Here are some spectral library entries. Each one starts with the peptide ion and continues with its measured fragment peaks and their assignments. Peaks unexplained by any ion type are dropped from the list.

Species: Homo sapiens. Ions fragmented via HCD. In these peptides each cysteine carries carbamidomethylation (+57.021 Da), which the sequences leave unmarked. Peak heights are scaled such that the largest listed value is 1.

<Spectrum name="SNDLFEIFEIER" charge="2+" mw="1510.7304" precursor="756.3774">
<MZ>120.081 158.093 174.087 175.119 184.071 185.056 201.123 202.082 215.139 229.118 230.077 233.165 243.134 249.123 261.160 277.118 287.135 299.098 300.083 304.162 317.109 343.161 372.192 376.185 390.202 400.219 402.199 412.182 413.167 417.245 430.193 503.285 505.228 519.245 528.279 529.261 537.272 546.288 549.266 560.235 577.263 676.330 693.357 706.304 806.441 917.474 918.462 935.485 1082.551 1195.635 1310.663</MZ>
<intensity>0.13 0.02 0.04 0.26 0.01 0.07 0.07 0.32 0.02 0.04 0.07 0.06 0.06 0.04 0.05 0.19 0.07 0.06 0.24 0.08 1.00 0.04 0.02 0.02 0.16 0.04 0.07 0.03 0.03 0.16 0.08 0.01 0.02 0.05 0.01 0.01 0.01 0.11 0.01 0.02 0.01 0.02 0.41 0.01 0.48 0.10 0.01 0.62 0.88 0.17 0.14</intensity>
<ion>"immonium F" "y1-NH3" "a2" "y1" "b2-H2O" "b2-NH3" "int. DL-CO" "b2" "int. EI-CO" "int. DL" "int. ND" "int. LF-CO" "int. EI" "int. FE-CO" "int. LF" "int. FE" "y2-NH3" "b3-H2O" "b3-NH3" "y2" "b3" "int. NDL" "int. LFE-H2O" "int. DLF" "int. LFE" "y3-NH3" "a4" "b4-H2O" "b4-NH3" "y3" "b4" "int. LFEI" "int. DLFE" "int. EIFE" "y4-H2O" "y4-NH3" "int. FEIF" "y4" "a5" "b5-NH3" "b5" "y5-NH3" "y5" "b6" "y6" "y7-H2O" "y7-NH3" "y7" "y8" "y9" "y10"</ion>
</Spectrum>
Est. probability: 0.99

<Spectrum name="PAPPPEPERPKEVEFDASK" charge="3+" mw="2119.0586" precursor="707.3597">
<MZ>129.102 130.086 141.102 147.112 169.097 234.145 266.150 305.181 324.155 618.977 619.312 651.330 651.666 686.354 766.388 830.916 879.437 879.938 927.961 928.464 976.495</MZ>
<intensity>0.28 0.14 0.37 0.23 0.31 0.17 0.10 0.33 0.17 0.59 0.74 0.12 0.16 0.14 0.40 0.07 0.80 1.00 0.39 0.58 0.07</intensity>
<ion>"y1-H2O" "y1-NH3" "a2" "y1" "b2" "y2" "b3" "y3" "int. PPE" "y16+++" "y16+++ isotope" "y17+++" "y17+++ isotope" "b7" "y13++" "y14++" "y15++" "y15++ isotope" "y16++" "y16++ isotope" "y17++"</ion>
</Spectrum>
Est. probability: 0.99

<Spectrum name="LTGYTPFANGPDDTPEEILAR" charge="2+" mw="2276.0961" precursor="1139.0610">
<MZ>120.081 136.076 175.119 215.139 217.134 245.129 246.157 254.148 316.165 322.140 359.242 430.210 472.323 536.270 827.461 928.514 1043.541 1255.618 1312.649 1426.673 1497.717 1741.861</MZ>
<intensity>0.59 0.67 0.57 0.21 0.62 0.31 0.24 0.18 0.35 0.24 0.23 0.15 0.22 0.17 0.75 0.95 0.57 0.70 1.00 0.91 0.34 0.33</intensity>
<ion>"immonium F" "immonium Y" "y1" "b2" "int. PF-CO" "int. PF" "y2" "b3-H2O" "int. PFA" "int. TGY" "y3" "int. PFAN" "y4" "b5" "y7" "y8" "y9" "y11" "y12" "y13" "y14" "y16"</ion>
</Spectrum>
Est. probability: 0.99